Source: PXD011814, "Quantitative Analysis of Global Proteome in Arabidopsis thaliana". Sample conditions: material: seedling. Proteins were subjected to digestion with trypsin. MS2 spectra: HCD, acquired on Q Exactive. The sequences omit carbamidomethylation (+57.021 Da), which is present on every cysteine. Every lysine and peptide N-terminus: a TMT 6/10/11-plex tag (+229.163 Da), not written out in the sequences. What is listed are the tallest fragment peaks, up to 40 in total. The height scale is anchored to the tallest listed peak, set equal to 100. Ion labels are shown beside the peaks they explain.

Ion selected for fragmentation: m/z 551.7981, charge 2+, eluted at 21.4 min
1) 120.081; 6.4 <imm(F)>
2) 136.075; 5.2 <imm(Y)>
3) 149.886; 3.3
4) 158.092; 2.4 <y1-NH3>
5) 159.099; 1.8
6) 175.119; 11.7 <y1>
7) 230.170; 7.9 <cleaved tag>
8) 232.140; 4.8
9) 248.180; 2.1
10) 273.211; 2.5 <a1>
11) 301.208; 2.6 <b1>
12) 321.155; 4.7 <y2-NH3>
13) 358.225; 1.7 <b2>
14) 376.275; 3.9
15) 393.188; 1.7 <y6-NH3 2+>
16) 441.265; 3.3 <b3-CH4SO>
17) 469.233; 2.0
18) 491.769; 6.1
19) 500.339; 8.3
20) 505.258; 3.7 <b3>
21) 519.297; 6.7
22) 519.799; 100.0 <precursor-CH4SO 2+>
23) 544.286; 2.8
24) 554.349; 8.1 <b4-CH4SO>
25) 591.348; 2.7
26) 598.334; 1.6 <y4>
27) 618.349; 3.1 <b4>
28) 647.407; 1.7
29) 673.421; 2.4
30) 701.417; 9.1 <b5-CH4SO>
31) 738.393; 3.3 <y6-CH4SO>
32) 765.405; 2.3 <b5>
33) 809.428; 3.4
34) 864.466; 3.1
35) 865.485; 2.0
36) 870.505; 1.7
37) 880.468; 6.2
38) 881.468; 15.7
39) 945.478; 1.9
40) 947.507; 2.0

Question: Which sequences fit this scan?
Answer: AGM[+15.9949]IFYR (very strong)

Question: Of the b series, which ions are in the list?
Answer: b1, b2, b3, b4 and b5.

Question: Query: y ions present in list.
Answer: y1 and y4.